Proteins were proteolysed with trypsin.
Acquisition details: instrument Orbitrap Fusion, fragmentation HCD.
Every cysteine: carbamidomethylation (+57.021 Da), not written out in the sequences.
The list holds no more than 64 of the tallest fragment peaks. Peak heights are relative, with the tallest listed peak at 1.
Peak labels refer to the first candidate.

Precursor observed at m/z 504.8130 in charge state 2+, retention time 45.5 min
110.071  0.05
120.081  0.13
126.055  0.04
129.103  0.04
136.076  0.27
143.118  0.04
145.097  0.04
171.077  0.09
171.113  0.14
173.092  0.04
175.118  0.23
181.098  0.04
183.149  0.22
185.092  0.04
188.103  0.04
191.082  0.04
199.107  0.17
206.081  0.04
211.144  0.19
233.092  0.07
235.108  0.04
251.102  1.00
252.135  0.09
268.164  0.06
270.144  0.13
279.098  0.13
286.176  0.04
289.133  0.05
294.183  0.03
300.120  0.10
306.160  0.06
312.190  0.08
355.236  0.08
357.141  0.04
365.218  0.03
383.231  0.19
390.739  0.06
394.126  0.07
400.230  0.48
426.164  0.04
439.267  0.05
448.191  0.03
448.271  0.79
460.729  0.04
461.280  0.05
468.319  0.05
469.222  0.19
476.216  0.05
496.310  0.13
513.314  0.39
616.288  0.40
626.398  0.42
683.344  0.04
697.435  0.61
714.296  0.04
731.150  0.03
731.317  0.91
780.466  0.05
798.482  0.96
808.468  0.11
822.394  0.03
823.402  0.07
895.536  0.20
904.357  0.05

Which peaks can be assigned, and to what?
175.118 = y1+ +R | 400.230 = y3+ +PQ | 513.314 = y4+ +I | 626.398 = y5+ +I | 697.435 = y6+ +A | 798.482 = y7+ +T | 895.536 = y8+ +P | 448.271 = y8++ | 211.144 = b2+ +LP | 312.190 = b3+ +T | 383.231 = b4+ +A | 496.310 = b5+ +I | 780.466 = y7-H2O+ | 390.739 = y7-H2O++ | 439.267 = y8-H2O++ | 294.183 = b3-H2O+ | 365.218 = b4-H2O+ | 183.149 = a2+ | 355.236 = a4+ | 468.319 = a5+ | 145.097 = int TA-CO | 171.113 = int PT-CO | 173.092 = int TA | 181.098 = int PT-H2O | 199.107 = int PT | 252.135 = int PTA-H2O | 268.164 = int TAI-H2O | 270.144 = int PTA | 286.176 = int TAI

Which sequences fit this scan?
* LPTAIIPQR (high, 99%)

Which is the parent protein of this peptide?
Leucyl-cystinyl aminopeptidase (Lnpep, P97629), residues 168 to 176; the same sequence is also encoded elsewhere (other genes: 1).